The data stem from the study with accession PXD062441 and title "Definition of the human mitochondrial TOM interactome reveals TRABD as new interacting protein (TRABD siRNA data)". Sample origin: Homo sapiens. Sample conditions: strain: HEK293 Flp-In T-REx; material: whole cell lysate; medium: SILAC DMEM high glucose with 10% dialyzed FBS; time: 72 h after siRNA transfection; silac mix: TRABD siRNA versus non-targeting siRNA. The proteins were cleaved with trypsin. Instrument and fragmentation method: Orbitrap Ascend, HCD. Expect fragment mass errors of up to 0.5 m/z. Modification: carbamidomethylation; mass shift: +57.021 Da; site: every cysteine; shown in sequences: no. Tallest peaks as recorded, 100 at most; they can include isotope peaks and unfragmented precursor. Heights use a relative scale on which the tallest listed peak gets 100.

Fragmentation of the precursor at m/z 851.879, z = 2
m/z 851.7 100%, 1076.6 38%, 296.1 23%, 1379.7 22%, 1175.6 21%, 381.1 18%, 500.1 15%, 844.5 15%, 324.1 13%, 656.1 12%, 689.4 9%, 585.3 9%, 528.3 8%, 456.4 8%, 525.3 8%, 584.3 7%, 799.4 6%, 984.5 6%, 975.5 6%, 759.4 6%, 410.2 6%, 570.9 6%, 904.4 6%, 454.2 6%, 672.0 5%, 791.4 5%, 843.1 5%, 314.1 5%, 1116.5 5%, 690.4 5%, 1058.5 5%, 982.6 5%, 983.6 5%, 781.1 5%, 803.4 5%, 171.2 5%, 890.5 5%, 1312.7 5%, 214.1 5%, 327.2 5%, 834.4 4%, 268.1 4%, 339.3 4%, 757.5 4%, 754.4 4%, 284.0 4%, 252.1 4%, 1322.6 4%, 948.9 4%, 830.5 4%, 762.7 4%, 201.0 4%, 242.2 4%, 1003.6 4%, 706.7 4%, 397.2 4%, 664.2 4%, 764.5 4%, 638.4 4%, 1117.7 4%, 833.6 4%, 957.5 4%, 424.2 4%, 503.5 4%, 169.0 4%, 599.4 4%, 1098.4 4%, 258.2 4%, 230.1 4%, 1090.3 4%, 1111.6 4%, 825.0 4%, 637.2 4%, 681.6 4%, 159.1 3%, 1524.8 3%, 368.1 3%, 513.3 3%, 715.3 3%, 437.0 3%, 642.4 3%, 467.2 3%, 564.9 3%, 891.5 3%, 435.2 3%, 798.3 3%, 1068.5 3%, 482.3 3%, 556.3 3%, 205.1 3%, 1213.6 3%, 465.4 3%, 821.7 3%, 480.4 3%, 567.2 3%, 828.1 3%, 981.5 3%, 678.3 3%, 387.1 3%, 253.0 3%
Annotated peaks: y3 at 327.2, y4 at 456.4, y5 at 585.3, y7 at 757.5, y8 at 844.5, y9 at 975.5, y10 at 1076.6, y11 at 1175.6, y12 at 1322.6, y13 at 1379.7, b2 at 324.1, b3 at 381.1, b4 at 528.3, y6-18 at 638.4, y9-18 at 957.5, y10-18 at 1058.5, a2 at 296.1, a4 at 500.1, a5 at 599.4, parent-18^2+ at 843.1
Leading candidate: CYGFVTMSTAEEATK(+8) [99%]
Molecular formula: C66[13C]6H111N15[15N]2O26S2
Share of listed intensity explained: 34%
Bond coverage: 10 of 14
Species: Homo sapiens
Measured neutral mass: 1701.743 Da